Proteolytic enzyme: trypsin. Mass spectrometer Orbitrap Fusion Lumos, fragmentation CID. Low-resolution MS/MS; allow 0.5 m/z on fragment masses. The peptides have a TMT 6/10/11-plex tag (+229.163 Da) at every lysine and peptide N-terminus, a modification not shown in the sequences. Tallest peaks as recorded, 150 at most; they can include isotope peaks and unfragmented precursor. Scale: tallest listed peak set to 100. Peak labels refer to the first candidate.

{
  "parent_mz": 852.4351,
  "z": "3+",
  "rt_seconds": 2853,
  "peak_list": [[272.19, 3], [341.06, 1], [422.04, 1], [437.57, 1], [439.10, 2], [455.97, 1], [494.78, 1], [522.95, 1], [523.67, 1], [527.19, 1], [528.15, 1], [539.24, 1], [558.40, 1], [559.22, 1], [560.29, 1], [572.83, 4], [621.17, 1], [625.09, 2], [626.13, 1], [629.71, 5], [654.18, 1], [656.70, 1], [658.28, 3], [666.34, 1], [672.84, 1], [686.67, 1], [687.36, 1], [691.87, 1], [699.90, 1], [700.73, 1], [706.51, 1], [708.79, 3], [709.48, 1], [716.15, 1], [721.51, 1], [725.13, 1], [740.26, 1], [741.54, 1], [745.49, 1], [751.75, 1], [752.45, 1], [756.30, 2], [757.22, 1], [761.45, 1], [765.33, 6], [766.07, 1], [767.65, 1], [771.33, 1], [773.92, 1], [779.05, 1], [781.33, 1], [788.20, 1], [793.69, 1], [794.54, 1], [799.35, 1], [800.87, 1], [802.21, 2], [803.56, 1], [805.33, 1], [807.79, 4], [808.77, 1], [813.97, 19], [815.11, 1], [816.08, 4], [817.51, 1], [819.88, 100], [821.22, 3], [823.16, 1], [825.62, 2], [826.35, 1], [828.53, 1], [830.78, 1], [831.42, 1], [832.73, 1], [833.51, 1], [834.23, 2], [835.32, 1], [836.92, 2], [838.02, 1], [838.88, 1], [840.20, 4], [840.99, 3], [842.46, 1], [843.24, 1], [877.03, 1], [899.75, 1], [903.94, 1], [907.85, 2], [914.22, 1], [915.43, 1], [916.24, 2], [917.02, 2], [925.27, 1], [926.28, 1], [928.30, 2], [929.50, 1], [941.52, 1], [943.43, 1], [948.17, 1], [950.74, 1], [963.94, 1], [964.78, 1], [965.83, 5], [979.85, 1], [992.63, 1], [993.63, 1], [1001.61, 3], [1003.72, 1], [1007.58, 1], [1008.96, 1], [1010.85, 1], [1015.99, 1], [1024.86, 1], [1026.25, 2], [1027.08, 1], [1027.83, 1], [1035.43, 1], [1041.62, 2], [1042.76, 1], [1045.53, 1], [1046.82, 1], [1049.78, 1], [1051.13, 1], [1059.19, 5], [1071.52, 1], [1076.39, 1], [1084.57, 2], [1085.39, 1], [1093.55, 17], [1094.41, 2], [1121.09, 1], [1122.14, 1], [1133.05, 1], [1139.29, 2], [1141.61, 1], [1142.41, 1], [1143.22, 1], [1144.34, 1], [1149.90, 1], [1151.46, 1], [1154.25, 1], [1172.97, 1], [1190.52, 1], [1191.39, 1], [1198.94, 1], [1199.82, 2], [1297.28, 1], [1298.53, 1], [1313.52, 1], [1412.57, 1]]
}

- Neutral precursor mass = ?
  First m/z − 1.00728, then × 3: 2554.283 Da.

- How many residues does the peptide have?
  The peptide has 20 residues.

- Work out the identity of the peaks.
  y2 +PR (272.19), b7 2+ (572.83), b9 2+ +NG (658.28), b10 2+ +T (708.79), b11 2+ +L (765.33), b12 2+ +T (816.08), b16 2+ (1001.61), b17 2+ +D (1059.19), y7-NH3 (821.22), y9-H3PO4 (928.30), b18-H3PO4 2+ (1093.55), precursor-H3PO4 3+ (819.88), y9-H3PO4 isotope (929.50)

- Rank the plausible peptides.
  1. KGTENGVNGTLTSNVADS[Phospho]PR (confidence 0.98)

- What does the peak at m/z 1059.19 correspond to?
  Identity of m/z 1059.19: b17 2+ - the first 17 residues (KGTENGVNGTLTSNVAD), charge 2+.

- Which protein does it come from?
  Translocating chain-associated membrane protein 1 (TRAM1, Q15629), residues 348 to 367.

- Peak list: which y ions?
  y2.

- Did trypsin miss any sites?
  1 (after K1).